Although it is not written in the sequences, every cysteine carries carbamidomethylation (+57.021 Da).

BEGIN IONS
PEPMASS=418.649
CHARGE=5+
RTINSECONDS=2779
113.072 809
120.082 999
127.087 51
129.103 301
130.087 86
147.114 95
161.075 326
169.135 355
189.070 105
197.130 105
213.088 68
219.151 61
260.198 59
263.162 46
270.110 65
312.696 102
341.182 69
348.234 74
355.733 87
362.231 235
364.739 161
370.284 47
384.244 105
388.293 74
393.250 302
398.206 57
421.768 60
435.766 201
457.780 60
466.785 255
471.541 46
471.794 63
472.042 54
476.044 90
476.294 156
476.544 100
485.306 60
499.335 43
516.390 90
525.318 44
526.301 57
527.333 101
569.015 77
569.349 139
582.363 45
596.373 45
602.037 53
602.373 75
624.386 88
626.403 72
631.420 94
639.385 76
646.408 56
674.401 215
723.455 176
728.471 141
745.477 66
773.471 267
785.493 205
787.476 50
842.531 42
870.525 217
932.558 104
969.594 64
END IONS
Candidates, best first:
1) GMPVTARVVFVFGPDKKLK	high, 99%
Modifications: none
Monoisotopic mass: 2088.1918 Da
Bonds covered: 12 of 18
Source protein: Peroxiredoxin-6 (PRDX6, P30041)
Precursor neutral mass: 2088.209 Da
Order taken from the database: G1-M2, T5-V8, V9-V11
Annotated peaks:
m/z 120.082: Imm-F
m/z 169.135: int PV-28
m/z 161.075: a2
m/z 393.250: y7^2
m/z 129.103: y1-18
m/z 466.785: y8^2
m/z 785.493: y7
m/z 364.739: y6^2
m/z 728.471: y6
m/z 569.349: y15^3+i
m/z 197.130: int PV
m/z 384.244: y7-18^2
m/z 189.070: b2
m/z 932.558: y8
m/z 147.114: y1
m/z 631.420: y5
m/z 516.390: y4
m/z 624.386: int PVTARV
m/z 355.733: y6-18^2
m/z 130.087: y1-17
m/z 569.015: y15^3
m/z 639.385: y11^2
m/z 602.373: y16^3+i
m/z 388.293: y3
m/z 341.182: int PDK
m/z 213.088: int PD
m/z 270.110: int GPD
m/z 457.780: y8-18^2
m/z 260.198: y2
m/z 398.206: int GPDK
m/z 602.037: y16^3
m/z 370.284: y3-18
m/z 582.363: int PDKKL
m/z 525.318: int PVTAR

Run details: Organism of origin: Homo sapiens. Enzyme: trypsin. Fragmentation type: HCD.